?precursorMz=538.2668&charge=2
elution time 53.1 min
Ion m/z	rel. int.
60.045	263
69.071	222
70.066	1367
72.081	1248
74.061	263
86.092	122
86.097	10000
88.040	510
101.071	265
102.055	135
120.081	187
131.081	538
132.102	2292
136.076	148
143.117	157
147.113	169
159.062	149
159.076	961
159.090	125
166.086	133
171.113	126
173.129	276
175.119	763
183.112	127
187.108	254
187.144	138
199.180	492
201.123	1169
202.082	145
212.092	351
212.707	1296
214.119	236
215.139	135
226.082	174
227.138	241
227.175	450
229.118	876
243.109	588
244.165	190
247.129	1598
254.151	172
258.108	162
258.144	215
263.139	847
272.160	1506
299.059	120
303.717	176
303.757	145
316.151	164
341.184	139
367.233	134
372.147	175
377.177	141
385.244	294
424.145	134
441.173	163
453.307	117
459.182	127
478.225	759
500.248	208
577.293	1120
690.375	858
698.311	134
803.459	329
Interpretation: SAVNQESIDL (99%)
Modified residues: none | Precursor error: -0.3 ppm | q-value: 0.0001
Labelled peaks: 60.045 [a1+] | 72.081 [immonium V] | 86.097 [immonium L/I] | 88.040 [immonium D] | 101.071 [immonium Q] | 102.055 [immonium E] | 131.081 [a2+] | 132.102 [y1+] | 143.117 [internal-AV-CO] | 159.076 [b2+] | 171.113 [internal-AV] | 173.129 [internal-SI-CO] | 183.112 [internal-SI-H2O] | 201.123 [internal-SI] | 214.119 [internal-VN] | 229.118 [y2-H2O+] | 243.109 [internal-NQ] | 247.129 [y2+] | 258.108 [internal-QE] | 258.144 [b3+] | 316.151 [internal-SID] | 459.182 [internal-NQES] | 500.248 [b5+] | 698.311 [b7-H2O+]
Looks chimeric with: TGILLVTSDR/2 at m/z 537.81, with 175.119 [y1+] | 272.160 [b3+] | 377.177 [y3+] | 385.244 [b4+] | 478.225 [y4+] | 577.293 [y5+] | 690.375 [y6+] | 803.459 [y7+]

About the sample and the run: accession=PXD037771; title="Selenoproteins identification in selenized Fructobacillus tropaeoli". Derived from Fructobacillus tropaeoli. The digesting enzyme was trypsin. The measurements used Q Exactive HF as the mass spectrometer and HCD for fragmentation.